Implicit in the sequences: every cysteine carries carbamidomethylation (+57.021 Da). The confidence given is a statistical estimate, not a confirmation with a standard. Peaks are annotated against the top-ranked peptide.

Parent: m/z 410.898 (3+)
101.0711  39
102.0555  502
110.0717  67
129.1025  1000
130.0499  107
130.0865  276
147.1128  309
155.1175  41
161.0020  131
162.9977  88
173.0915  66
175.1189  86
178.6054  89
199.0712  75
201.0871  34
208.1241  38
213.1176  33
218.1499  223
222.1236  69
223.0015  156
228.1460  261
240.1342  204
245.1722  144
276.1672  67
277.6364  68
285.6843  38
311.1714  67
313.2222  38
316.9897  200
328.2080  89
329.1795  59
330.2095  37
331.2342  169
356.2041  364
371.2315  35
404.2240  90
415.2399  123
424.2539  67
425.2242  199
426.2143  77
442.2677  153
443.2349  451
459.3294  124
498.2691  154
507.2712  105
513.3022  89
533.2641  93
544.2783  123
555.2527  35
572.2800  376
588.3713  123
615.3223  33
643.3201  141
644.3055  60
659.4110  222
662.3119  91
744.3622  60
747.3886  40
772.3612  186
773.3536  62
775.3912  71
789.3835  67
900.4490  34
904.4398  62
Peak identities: y1 = 147.1128; y2 = 218.1499; y3 = 331.2342; y4 = 459.3294; y5 = 588.3713; y6 = 659.4110; y6++ = 330.2095; b2 = 228.1460; b3 = 356.2041; b3++ = 178.6054; b4 = 443.2349; b4++ = 222.1236; b5 = 572.2800; b6 = 643.3201; b7 = 772.3612; b8 = 900.4490; b9++ = 507.2712; y1-H2O = 129.1025; y1-NH3 = 130.0865; y3-H2O = 313.2222; y5-H2O++ = 285.6843; b4-H2O = 425.2242; b4-NH3 = 426.2143; b4-H2O++ = 213.1176; b5-NH3 = 555.2527; b5-H2O++ = 277.6364; b9-H2O++ = 498.2691; a3 = 328.2080; a4 = 415.2399; a6 = 615.3223; a7 = 744.3622; internal EA-CO = 173.0915; internal EA = 201.0871; internal AEK-H2O = 311.1714; internal AEK = 329.1795; internal EKL = 371.2315; internal AEKL = 442.2677; Q immonium = 101.0711; E immonium = 102.0555
Rank 1: RAQSEAEKLAK
Match confidence: almost certain
Theoretical neutral mass: 1229.6728 Da | Cleavages seen: 9 of 10 | Taxon: Homo sapiens | Order not fixed by the main ion series: R1-A2

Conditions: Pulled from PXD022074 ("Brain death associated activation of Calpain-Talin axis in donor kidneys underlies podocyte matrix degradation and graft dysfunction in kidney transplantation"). The biological source of the sample is Homo sapiens. The digestion used trypsin. The data come from Q Exactive HF.